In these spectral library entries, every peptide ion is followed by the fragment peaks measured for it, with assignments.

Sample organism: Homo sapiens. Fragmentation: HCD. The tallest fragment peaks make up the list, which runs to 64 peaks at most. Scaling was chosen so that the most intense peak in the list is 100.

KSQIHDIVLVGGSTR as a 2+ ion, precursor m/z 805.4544
- 110.072   15 = imm. H
- 115.066   5
- 127.211   5
- 128.769   6
- 129.103   14
- 133.243   6
- 138.872   6
- 167.463   6
- 173.649   7
- 175.120   9 = y1
- 216.098   20 = internal SQ
- 242.327   8
- 253.094   15 = internal HD
- 351.203   9
- 466.246   11 = internal SQIH
- 477.240   52 = y5
- 576.316   19 = y6
- 581.270   22
- 594.340   10 = b5
- 605.333   13
- 641.870   17
- 689.395   53 = y7
- 741.409   46 = y14 2+
- 788.463   80 = y8
- 796.454   13 = prec-H2O 2+
- 874.184   12
- 901.542   62 = y9
- 1016.581   64 = y10
- 1144.655   14
- 1153.638   100 = y11
Probability: 0.99

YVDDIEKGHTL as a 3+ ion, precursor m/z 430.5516
- 90.056   2
- 91.055   7
- 98.985   12
- 102.056   3 = imm. E
- 110.072   4 = imm. H
- 118.087   7
- 119.050   8
- 120.081   6
- 129.103   14
- 132.102   5 = y1
- 136.076   100 = imm. Y
- 147.044   6
- 147.076   4
- 157.134   6
- 159.092   4
- 169.097   3
- 187.108   3 = internal VD-CO
- 188.071   3
- 190.123   2
- 195.088   3 = internal GH
- 200.139   5
- 201.124   24 = internal DI-CO
- 203.139   16
- 208.953   8
- 210.951   4
- 215.103   4 = internal VD
- 215.140   3 = y2-H2O
- 226.119   3
- 229.119   37 = internal DI
- 231.061   5 = internal DD
- 233.150   9 = y2
- 235.144   28 = a2
- 243.134   3 = internal IE
- 244.108   21
- 263.140   4 = b2
- 300.099   14
- 300.155   3
- 320.920   3
- 330.131   7 = internal VDD
- 342.202   7
- 360.029   4
- 361.025   2
- 385.189   7
- 399.230   5 = y7 2+
- 425.703   2
- 427.231   2 = y4
- 447.736   4 = y8-H2O 2+
- 448.710   4
- 456.741   4 = y8 2+
- 457.717   3
- 498.245   3
- 505.251   13 = y9-H2O 2+
- 514.257   13 = y9 2+
- 537.313   3 = y5-H2O
- 554.784   8 = y10-H2O 2+
- 555.316   6
- 563.790   7 = y10 2+
- 648.350   2
- 666.357   5 = y6-H2O
- 674.401   3
- 684.369   7 = y6
- 795.362   4
- 912.476   3 = y8
- 1027.496   3 = y9
Probability: 0.99

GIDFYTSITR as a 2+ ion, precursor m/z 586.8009
- 110.071   3
- 120.081   32 = imm. F
- 129.102   13
- 131.118   13
- 136.076   24 = imm. Y
- 143.106   4
- 143.118   100 = a2
- 147.113   4
- 158.092   4 = y1-NH3
- 169.133   8
- 171.113   40 = b2
- 175.119   18 = y1
- 183.149   10
- 187.144   12 = internal IT-CO
- 197.128   10 = internal IT-H2O
- 199.181   4
- 200.140   7
- 201.122   5 = internal SI
- 208.098   4
- 211.144   4
- 215.139   7 = internal IT
- 225.123   18
- 229.118   4 = internal ID
- 235.108   27 = internal DF-CO
- 242.150   78
- 245.128   4
- 251.150   4
- 261.159   4
- 263.102   13 = internal DF
- 273.159   4
- 276.166   10 = y2
- 283.143   4
- 286.140   51 = b3
- 303.178   7
- 324.145   20
- 388.187   4
- 389.218   10
- 404.180   4
- 405.213   11 = a4
- 426.167   3 = internal DFY
- 433.205   5 = b4
- 449.256   7
- 465.264   7
- 465.765   8
- 476.283   33 = y4
- 483.190   9
- 531.292   3
- 547.307   7
- 572.312   22
- 577.331   89 = y5
- 685.400   4
- 722.381   6 = y6-H2O
- 740.394   82 = y6
- 743.430   14
- 782.311   4
- 782.451   81
- 830.467   4
- 885.341   4
- 887.465   34 = y7
- 929.519   39
- 943.546   4
- 956.391   13
- 984.479   4 = y8-H2O
- 1002.490   72 = y8
Probability: 0.99

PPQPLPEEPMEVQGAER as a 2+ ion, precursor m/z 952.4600
- 101.071   29 = imm. Q
- 115.087   5
- 126.055   12
- 129.102   11
- 136.076   5
- 175.119   40 = y1
- 195.113   11 = b2
- 199.108   11
- 215.139   6
- 226.083   5
- 226.119   42 = internal PQ
- 228.134   14 = internal VQ
- 233.130   6
- 243.108   16
- 305.160   24 = b3-H2O
- 323.171   100 = b3
- 342.176   6
- 356.145   14 = internal PEE
- 420.224   11 = b4
- 505.311   23 = a5
- 533.309   50 = b5
- 618.826   6
- 659.346   15 = y6
- 662.359   16
- 686.317   21 = y12 2+
- 759.401   6 = b7
- 760.855   6
- 791.881   10
- 838.429   5
- 846.402   20 = y15-H2O 2+
- 871.444   7
- 879.396   6
- 888.448   19 = b8
- 903.939   22 = y16 2+
- 920.933   7
- 936.468   5
- 943.450   7 = prec-H2O 2+
- 943.949   18 = prec-NH3 2+
- 982.481   6
- 1016.482   56 = y9
- 1019.507   7
- 1025.510   31
- 1026.500   12
- 1073.517   7
- 1125.529   14
- 1126.543   24
- 1127.530   6
- 1145.526   19 = y10
- 1162.562   18
- 1196.666   5
- 1197.642   28
- 1198.624   7
- 1217.618   14
- 1245.585   6 = b11
- 1246.629   6
- 1274.549   14
- 1317.657   6
- 1337.699   20
- 1338.683   14
- 1371.622   99 = y12
- 1415.750   24
- 1416.736   15
- 1581.762   93 = y14
- 1709.842   5
Probability: 0.99